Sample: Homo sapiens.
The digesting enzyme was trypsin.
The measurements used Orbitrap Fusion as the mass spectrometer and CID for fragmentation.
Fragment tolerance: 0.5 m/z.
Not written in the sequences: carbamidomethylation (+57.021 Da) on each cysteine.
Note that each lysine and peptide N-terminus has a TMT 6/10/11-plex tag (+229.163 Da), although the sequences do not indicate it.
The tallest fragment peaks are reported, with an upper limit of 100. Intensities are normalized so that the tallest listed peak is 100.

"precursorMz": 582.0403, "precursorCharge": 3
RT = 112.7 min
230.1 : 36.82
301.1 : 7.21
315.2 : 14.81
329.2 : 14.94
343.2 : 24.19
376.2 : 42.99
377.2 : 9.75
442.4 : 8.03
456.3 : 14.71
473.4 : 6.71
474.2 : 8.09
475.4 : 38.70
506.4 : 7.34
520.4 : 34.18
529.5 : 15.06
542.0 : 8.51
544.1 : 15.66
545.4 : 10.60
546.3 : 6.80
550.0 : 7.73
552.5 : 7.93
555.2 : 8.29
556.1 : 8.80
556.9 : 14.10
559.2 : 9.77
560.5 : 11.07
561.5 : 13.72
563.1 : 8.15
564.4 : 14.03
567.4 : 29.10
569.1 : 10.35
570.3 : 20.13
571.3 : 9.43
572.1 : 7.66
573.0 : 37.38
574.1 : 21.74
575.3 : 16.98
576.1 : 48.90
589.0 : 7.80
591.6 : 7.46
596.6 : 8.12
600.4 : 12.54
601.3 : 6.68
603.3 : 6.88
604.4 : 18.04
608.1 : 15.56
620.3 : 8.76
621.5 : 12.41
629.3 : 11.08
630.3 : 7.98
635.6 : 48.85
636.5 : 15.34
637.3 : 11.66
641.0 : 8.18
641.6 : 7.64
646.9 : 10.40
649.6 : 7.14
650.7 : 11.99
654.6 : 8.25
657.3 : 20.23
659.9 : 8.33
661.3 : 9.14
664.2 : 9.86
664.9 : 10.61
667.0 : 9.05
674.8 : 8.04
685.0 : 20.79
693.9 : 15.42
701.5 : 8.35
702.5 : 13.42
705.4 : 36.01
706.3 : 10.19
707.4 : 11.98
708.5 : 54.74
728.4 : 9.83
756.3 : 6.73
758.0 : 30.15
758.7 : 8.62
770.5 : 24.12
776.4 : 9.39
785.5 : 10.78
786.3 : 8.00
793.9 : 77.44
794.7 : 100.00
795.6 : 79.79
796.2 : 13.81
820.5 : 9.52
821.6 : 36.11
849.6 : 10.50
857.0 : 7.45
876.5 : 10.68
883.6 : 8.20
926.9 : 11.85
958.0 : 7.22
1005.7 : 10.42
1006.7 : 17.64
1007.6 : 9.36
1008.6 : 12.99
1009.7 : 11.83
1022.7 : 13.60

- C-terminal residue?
  The residue is lysine (K).

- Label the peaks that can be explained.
  y(1) +K: 376.2
y(2) +V: 475.4
y(3) +E: 604.4
y(4) +T: 705.4
y(9)(2+): 664.9
y(10)(2+) +S: 708.5
b(1) +V: 329.2
b(4) +SLQ: 657.3
b(5) +L: 770.5
b(6) +L: 883.6
b(6)(2+): 442.4
b(7)(2+) +R: 520.4
b(9)(2+) +TE: 635.6
b(10)(2+) +V: 685.0
a(1): 301.1
parent-18(3+): 576.1
y(1) iso1: 377.2
y(4) iso1: 706.3

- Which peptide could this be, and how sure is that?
  VSLQLLRTEVK
Chance of being right: 99%

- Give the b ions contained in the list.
  b1, b4, b5, b6, b7, b9 and b10.